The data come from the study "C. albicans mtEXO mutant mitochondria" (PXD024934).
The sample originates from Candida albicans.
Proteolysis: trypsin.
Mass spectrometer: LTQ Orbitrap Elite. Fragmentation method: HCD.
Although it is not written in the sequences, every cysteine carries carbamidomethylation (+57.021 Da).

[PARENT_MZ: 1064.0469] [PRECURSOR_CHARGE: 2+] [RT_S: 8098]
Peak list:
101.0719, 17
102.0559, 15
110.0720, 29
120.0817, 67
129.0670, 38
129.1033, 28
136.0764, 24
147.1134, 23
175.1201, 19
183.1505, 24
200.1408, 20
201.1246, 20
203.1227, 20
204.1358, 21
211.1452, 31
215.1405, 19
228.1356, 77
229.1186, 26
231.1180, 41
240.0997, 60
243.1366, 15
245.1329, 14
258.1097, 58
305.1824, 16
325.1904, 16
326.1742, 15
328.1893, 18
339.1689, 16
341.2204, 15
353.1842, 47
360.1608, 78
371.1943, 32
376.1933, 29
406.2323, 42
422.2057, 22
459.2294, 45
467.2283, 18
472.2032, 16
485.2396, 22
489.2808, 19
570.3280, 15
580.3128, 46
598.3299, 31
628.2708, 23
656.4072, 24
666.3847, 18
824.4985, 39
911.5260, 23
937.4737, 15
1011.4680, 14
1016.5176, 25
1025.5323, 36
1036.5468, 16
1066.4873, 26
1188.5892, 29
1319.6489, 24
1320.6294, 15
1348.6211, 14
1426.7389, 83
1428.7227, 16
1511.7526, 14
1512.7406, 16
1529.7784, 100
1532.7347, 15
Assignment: EQLNLPLMYGNSTFITTGK
Est. probability: 99%
PTMs: none
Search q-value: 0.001
Protein match: serine C-palmitoyltransferase (CAALFM_CR08640CA, Q5A325)
Residues: 469-487
Measured neutral mass: 2126.079 Da
Order not fixed by the main ion series: E1-Q2, P6-L7, G10-T13, F14-I15
Marked peaks: {"101.0719": "imm. Q", "102.0559": "a1", "120.0817": "imm. F", "129.1033": "y1-H2O", "136.0764": "imm. Y", "147.1134": "y1", "183.1505": "int. LP-CO", "200.1408": "int. LN-CO", "204.1358": "y2", "211.1452": "int. LP", "215.1405": "int. IT", "228.1356": "int. LN", "240.0997": "b2-H2O", "245.1329": "int. LM", "258.1097": "b2", "305.1824": "y3", "325.1904": "int. NLP", "341.2204": "int. LNL", "353.1842": "b3-H2O", "371.1943": "b3", "406.2323": "y4", "467.2283": "b4-H2O", "485.2396": "b4", "570.3280": "a5", "580.3128": "b5-H2O", "598.3299": "b5", "666.3847": "y6", "1025.5323": "y10", "1188.5892": "y11", "1319.6489": "y12", "1511.7526": "y14-H2O", "1512.7406": "y14-NH3", "1529.7784": "y14"}